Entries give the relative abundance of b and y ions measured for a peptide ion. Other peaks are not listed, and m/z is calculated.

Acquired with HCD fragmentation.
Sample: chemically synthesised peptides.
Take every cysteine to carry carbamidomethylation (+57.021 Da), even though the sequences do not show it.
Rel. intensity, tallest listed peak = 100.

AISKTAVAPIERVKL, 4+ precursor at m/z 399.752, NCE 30
132.102 17 y1
185.128 15 b2
258.187 1 y4(2+)
260.197 6 y2
272.160 25 b3
285.520 9 y7(3+)
322.708 2 y5(2+)
342.222 1 y9(3+)
365.901 2 y10(3+)
379.250 4 y6(2+)
427.777 100 y7(2+)
442.282 5 y12(3+)
463.295 32 y8(2+)
471.293 11 y13(3+)
501.303 4 b5
508.987 2 y14(3+)
512.829 4 y9(2+)
515.366 6 y4
541.316 2 b11(2+)
548.348 6 y10(2+)
572.340 12 b6
598.872 14 y11(2+)
644.409 32 y5
662.919 1 y12(2+)
671.409 7 b7
706.435 2 y13(2+)
742.446 2 b8
757.493 26 y6
854.546 52 y7
925.583 15 y8
1024.651 4 y9

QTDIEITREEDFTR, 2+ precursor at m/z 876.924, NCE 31
175.119 30 y1
230.114 5 b2
276.167 3 y2
345.140 11 b3
423.235 95 y3
527.252 5 y8(2+)
538.262 14 y4
583.794 19 y9(2+)
648.315 5 y10(2+)
667.305 8 y5
704.857 100 y11(2+)
762.370 14 y12(2+)
796.347 8 y6
1086.543 5 b9
1215.585 3 b10
1330.612 38 b11

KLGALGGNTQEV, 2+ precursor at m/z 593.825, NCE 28
118.086 19 y1
242.186 6 b2
247.129 23 y2
299.208 4 b3
356.211 1 b8(2+)
370.245 18 b4
375.187 7 y3
406.735 37 b9(2+)
470.764 22 b10(2+)
476.235 4 y4
483.329 42 b5
535.285 49 b11(2+)
540.350 12 b6
597.372 10 b7
704.321 5 y7
711.415 41 b8
812.462 49 b9
817.405 5 y8
888.442 2 y9
940.521 100 b10
945.464 2 y10
1069.564 28 b11

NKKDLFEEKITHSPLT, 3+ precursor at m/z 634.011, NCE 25
120.066 43 y1
233.150 7 y2
243.145 14 b2
330.202 53 y3
371.240 5 b3
417.234 19 y4
486.267 12 b4
502.756 7 b8(2+)
513.285 10 y9(2+)
554.293 5 y5
566.803 14 b9(2+)
623.346 7 b10(2+)
651.340 10 y11(2+)
673.869 10 b11(2+)
742.399 29 b12(2+)
746.420 7 b6
765.396 9 y13(2+)
768.425 12 y7
785.915 100 b13(2+)
829.443 43 y14(2+)
834.441 12 b14(2+)
875.462 14 b7
890.983 41 b15(2+)
1004.505 7 b8